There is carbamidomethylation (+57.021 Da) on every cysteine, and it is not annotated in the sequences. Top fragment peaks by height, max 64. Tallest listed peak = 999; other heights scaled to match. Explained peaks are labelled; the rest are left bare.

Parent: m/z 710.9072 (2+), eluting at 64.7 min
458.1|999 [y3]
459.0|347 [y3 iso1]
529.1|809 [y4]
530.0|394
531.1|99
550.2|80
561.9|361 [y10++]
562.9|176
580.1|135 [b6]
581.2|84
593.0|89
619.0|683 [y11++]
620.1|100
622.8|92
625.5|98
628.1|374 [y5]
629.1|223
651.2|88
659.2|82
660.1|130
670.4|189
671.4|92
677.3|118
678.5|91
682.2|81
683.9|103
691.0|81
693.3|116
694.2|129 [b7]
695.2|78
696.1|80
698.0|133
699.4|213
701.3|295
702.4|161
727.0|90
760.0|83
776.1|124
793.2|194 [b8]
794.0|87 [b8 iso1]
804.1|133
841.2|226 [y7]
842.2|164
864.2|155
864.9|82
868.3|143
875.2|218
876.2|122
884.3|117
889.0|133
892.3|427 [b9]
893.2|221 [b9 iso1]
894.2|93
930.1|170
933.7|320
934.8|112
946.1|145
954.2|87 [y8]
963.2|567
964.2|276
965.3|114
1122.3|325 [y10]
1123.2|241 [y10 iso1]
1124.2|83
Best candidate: ALNPALNVVAPWR (very strong)
Mods: none; Cleavages seen: 8 of 12; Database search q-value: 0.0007; Order not fixed by the main ion series: A1-L2, P4-A5, P11-R13

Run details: Digested with trypsin. Which fragmentation method? CID. Low-resolution MS/MS; allow 0.5 m/z on fragment masses.